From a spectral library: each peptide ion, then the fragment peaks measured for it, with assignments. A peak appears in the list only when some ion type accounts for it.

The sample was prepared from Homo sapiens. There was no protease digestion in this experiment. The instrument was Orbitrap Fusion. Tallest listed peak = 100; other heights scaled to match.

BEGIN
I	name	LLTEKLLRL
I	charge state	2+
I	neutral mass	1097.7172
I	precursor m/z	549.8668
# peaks
1098.734   100 [prec];
872.564   16 [y7];
86.097   9 [L/I immonium];
985.640   5 [y8];
199.182   4 [a2];
642.471   4 [y5];
771.515   4 [y6];
227.177   2 [b2];
514.376   2 [y4];
484.323   1 [b8^2];
401.292   1 [y3]
END
How sure: 0.99

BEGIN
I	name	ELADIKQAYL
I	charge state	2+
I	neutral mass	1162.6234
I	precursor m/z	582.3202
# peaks
1163.632   100 [prec];
851.463   31 [b8-H2O];
136.076   29 [Y immonium];
1032.537   24 [b9];
215.139   23 [a2];
921.503   21 [y8];
1014.525   20 [b9-H2O];
622.356   16 [y5];
869.472   15 [b8];
86.096   11 [L/I immonium];
295.165   11 [y2];
132.102   9 [y1];
411.188   9 [b4-H2O];
491.262   8 [internal KQAY];
243.134   8 [b2];
850.467   7 [y7];
735.440   6 [y6];
780.425   6 [b7-H2O];
1004.542   6 [a9];
524.271   6 [b5-H2O];
542.283   5 [b5];
84.081   4 [K-NH3 immonium];
225.123   4 [b2-H2O];
328.198   2 [internal KQA];
429.199   2 [b4];
314.172   2 [b3];
84.043   2 [E-H2O immonium];
798.437   2 [b7];
102.055   2 [a1];
363.167   2 [internal QAY];
187.071   1 [internal AD];
300.155   1 [internal LAD];
200.103   1 [internal QA];
296.162   1 [b3-H2O];
476.251   1 [y4-H2O];
514.287   1 [a5];
494.263   1 [y4];
257.161   1 [internal KQ]
END
How sure: 0.99

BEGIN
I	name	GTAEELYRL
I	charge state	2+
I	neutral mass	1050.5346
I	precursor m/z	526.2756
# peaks
920.448   100 [b8];
893.468   61 [y7];
1051.548   55 [prec];
693.393   42 [y5];
564.351   26 [y4];
451.267   25 [y3];
86.096   25 [L/I immonium];
132.102   23 [y1];
136.076   17 [Y immonium];
212.103   11 [b3-H2O];
892.452   11 [a8];
764.354   11 [b7];
201.087   10 [internal AE];
141.066   10 [b2-H2O];
288.203   9 [y2];
159.076   9 [b2];
131.082   8 [a2];
173.092   7 [internal TA];
902.437   5 [b8-H2O];
359.157   5 [b4];
804.427   4 [y6-H2O];
271.177   4 [y2-NH3];
675.383   4 [y5-H2O];
488.200   3 [b5];
102.055   3 [E immonium];
330.130   3 [internal AEE];
583.279   3 [b6-H2O];
562.299   3 [internal ELYR];
341.146   2 [b4-H2O];
259.093   2 [internal EE];
155.082   2 [internal TA-H2O];
84.044   2 [E-H2O immonium]
END
How sure: 0.99

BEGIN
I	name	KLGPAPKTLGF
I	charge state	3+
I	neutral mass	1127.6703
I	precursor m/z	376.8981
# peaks
120.081   100 [F immonium];
662.387   84 [y6];
84.081   50 [K-NH3 immonium];
963.599   50 [b10];
166.086   41 [y1];
467.298   29 [b5];
396.261   23 [b4];
299.208   22 [b3];
935.600   17 [a10];
906.578   16 [b9];
187.144   15 [internal TL-CO];
86.097   14 [L/I immonium];
945.589   13 [b10-H2O];
223.108   13 [y2];
497.309   13 [internal PKTLG];
226.155   12 [internal PK];
141.103   11 [b3-H2O^2];
565.336   10 [y5];
368.266   8 [a4];
155.082   6 [internal GP];
309.193   6 [internal PKT-H2O];
439.303   6 [a5];
440.289   5 [internal PKTL];
692.445   5 [b7];
327.203   5 [internal PKT];
215.139   5 [internal TL];
282.182   4 [b3-NH3];
224.176   4 [b2-H2O];
888.567   4 [b9-H2O];
339.203   4 [internal LGPA];
127.086   4 [internal GP-CO];
268.166   4 [internal LGP];
242.187   3 [b2];
101.107   3 [a1];
226.119   3 [internal GPA];
449.289   2 [b5-H2O];
450.272   2 [b5-NH3];
775.481   2 [b8-H2O]
END
How sure: 0.99

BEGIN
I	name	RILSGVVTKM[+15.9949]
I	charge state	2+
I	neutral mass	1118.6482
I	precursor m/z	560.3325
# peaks
1119.658   100 [prec];
725.469   7 [b7];
826.516   5 [b8];
697.473   5 [a7];
598.406   4 [a6];
626.400   4 [b6];
954.611   3 [b9];
798.521   2 [a8];
230.151   2 [y2-CH4SO];
84.081   2 [K-NH3 immonium];
527.332   1 [b5];
166.053   1 [y1];
808.505   1 [b8-H2O];
294.149   1 [y2]
END
How sure: 0.99

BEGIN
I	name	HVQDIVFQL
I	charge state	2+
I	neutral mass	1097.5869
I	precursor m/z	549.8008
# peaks
692.373   100 [b6];
1098.588   77 [prec];
120.081   73 [F immonium];
839.441   62 [b7];
593.305   39 [b5];
967.501   33 [b8];
86.097   23 [L/I immonium];
480.221   22 [b4];
276.135   21 [internal FQ];
237.135   14 [b2];
260.161   13 [y2];
242.150   12 [y2-H2O];
243.134   12 [y2-NH3];
110.071   11 [H immonium];
407.230   10 [y3];
209.140   10 [a2];
132.102   9 [y1];
565.310   9 [a5];
390.203   8 [y3-NH3];
101.071   8 [Q immonium];
84.044   8 [Q-NH3 immonium];
664.379   6 [a6];
347.183   5 [b3-H2O];
346.691   5 [b6^2];
365.194   3 [b3];
357.177   2 [internal QDI];
811.446   2 [a7];
343.161   2 [internal VQD]
END
How sure: 0.99